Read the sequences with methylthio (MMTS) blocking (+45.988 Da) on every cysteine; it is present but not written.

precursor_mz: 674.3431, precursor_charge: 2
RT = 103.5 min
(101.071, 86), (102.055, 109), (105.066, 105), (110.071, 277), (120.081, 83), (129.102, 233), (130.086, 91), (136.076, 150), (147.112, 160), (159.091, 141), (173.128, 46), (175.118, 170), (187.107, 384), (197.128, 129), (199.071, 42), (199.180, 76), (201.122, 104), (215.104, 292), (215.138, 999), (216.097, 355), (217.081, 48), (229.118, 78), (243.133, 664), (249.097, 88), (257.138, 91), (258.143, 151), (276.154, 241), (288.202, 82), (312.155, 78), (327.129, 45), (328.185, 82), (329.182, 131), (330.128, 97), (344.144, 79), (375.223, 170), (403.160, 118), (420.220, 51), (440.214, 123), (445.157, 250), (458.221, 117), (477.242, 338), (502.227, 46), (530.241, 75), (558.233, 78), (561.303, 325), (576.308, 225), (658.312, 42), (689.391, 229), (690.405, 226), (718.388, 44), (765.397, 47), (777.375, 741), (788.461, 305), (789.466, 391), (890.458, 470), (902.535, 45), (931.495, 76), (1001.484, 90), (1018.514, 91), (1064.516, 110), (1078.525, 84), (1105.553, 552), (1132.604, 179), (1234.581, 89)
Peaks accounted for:
101.071 → immonium Q
102.055 → immonium E
129.102 → y1-H2O
130.086 → y1-NH3
147.112 → y1
159.091 → immonium W
173.128 → int(IS-CO)
199.071 → int(ES-H2O)
201.122 → int(IS)
215.138 → a2
216.097 → int(SQ)
217.081 → int(ES)
229.118 → int(VE)
243.133 → b2
258.143 → y2-H2O
276.154 → y2
312.155 → b3-H2O
329.182 → int(SQI)
375.223 → y3
403.160 → int(SEW)
440.214 → b4-H2O
458.221 → b4
502.227 → int(SEWV)
561.303 → y4
777.375 → y6
890.458 → y7
1001.484 → y8-NH3
1018.514 → y8
1105.553 → y9
1234.581 → y10
What it could be: {"LESQISEWVEK": 0.99}
Modifications: none; Elemental formula: C60H94N14O21; Calculated monoisotopic mass: 1346.6718 Da; Precursor mass error: -0.1 ppm; Matched intensity: 57%; Bond coverage: 9 of 10; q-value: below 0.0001; Protein: Methionine--tRNA ligase, cytoplasmic (MES1, P00958); Position in protein: 389-399; Taxon: Saccharomyces cerevisiae; Observed mass: 1346.672 Da

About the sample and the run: organism=Saccharomyces cerevisiae. Experimental condition: material: whole cell lysate, affinity pulldown eluate; medium: YPD; time: mid-exponential phase. The digestion used trypsin. Instrument = Q Exactive.